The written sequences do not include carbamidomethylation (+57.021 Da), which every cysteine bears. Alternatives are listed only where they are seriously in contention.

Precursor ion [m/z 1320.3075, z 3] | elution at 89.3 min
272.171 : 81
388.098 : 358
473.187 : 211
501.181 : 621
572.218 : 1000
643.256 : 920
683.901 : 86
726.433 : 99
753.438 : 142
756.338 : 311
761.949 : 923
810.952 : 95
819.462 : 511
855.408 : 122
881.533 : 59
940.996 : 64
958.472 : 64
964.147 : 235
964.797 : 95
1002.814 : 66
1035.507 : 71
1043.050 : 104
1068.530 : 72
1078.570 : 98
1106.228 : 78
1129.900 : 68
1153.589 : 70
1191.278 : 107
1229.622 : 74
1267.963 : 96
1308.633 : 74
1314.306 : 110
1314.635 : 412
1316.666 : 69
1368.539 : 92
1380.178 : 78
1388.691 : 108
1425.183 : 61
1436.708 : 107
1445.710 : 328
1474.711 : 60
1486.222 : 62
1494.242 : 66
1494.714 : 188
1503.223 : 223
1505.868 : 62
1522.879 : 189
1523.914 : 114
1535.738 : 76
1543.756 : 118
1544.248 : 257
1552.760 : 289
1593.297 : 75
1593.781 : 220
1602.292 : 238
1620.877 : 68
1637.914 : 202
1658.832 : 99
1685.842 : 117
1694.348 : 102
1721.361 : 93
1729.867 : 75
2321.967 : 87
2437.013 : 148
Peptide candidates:
- [+42.0106]-DDDIAALVVDNGSGMCKAGFAGDDAPRAVFPSIVGRPR, probability 90%
Modifications: acetylation on the N-terminus; Mass error: -2.4 ppm; Intensity explained: 85%; Bonds covered: 19 of 37; From protein: Actin, cytoplasmic 1 (ACTB, P60709); Neutral mass: 3957.901 Da
Peak identities: 272.17 y2, 388.10 b3, 473.19 a4, 501.18 b4, 572.22 b5, 643.26 b6, 726.43 y13²⁺, 753.44 y14-NH3²⁺, 756.34 b7, 761.95 y14²⁺, 810.95 y15-NH3²⁺, 819.46 y15²⁺, 855.41 b8, 881.53 y8, 1043.05 y20²⁺, 1078.57 y21²⁺, 1191.28 y35³⁺, 1229.62 y36³⁺, 1267.96 y37³⁺, 1314.31 p-H2O³⁺, 1314.64 p-NH3³⁺, 1316.67 y25²⁺, 1380.18 y27-NH3²⁺, 1388.69 y27²⁺, 1436.71 y28-H2O²⁺, 1445.71 y28²⁺, 1494.71 y29-NH3²⁺, 1503.22 y29²⁺, 1505.87 y14-NH3, 1522.88 y14, 1543.76 y30-H2O²⁺, 1544.25 y30-NH3²⁺, 1552.76 y30²⁺, 1593.30 y31-H2O²⁺, 1593.78 y31-NH3²⁺, 1602.29 y31²⁺, 1637.91 y15, 1658.83 y32²⁺, 1685.84 y33-NH3²⁺, 1694.35 y33²⁺, 1721.36 y34-NH3²⁺, 1729.87 y34²⁺, 2437.01 b24

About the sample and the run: The specimen is from Homo sapiens. Experimental condition: clinical group: rheumatoid arthritis; material: CD14+ monocytes; method: LC-MS/MS Q Exactive. The sample was digested using trypsin. Fragmentation technique: HCD.